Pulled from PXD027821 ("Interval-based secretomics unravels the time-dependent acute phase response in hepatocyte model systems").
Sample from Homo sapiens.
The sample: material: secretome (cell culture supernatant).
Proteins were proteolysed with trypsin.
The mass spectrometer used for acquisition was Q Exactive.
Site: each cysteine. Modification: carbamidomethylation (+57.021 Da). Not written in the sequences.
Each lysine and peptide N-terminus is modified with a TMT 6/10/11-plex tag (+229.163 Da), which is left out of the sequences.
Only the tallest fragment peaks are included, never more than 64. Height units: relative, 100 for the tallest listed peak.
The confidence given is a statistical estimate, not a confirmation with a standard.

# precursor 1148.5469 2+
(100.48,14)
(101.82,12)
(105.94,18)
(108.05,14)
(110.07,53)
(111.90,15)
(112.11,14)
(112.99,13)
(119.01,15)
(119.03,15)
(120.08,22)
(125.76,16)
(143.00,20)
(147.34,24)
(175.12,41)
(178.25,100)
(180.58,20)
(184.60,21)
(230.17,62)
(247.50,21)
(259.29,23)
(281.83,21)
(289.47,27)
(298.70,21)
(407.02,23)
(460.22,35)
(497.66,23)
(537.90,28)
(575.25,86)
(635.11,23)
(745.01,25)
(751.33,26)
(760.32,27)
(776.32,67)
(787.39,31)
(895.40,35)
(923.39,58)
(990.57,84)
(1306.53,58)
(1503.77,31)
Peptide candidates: {"DDDSNFHMDFIVAASNLR": 0.90}
Modified residues: only the fixed ones; Elemental formula: C96[13C]4H151N26[15N]O33S; Theoretical neutral mass: 2295.0793 Da; Intensity explained: 47%; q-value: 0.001; Order not shown by the fragments: D1-D2, S4-N5, H7-D9, F10-L17
What each peak is: imm H at 110.07, imm F at 120.08, y1 at 175.12, whole tag at 230.17, b2 at 460.22, b3 at 575.25, b5 at 776.32, b14-H2O²⁺ at 895.40, b6 at 923.39, y9 at 990.57, b9 at 1306.53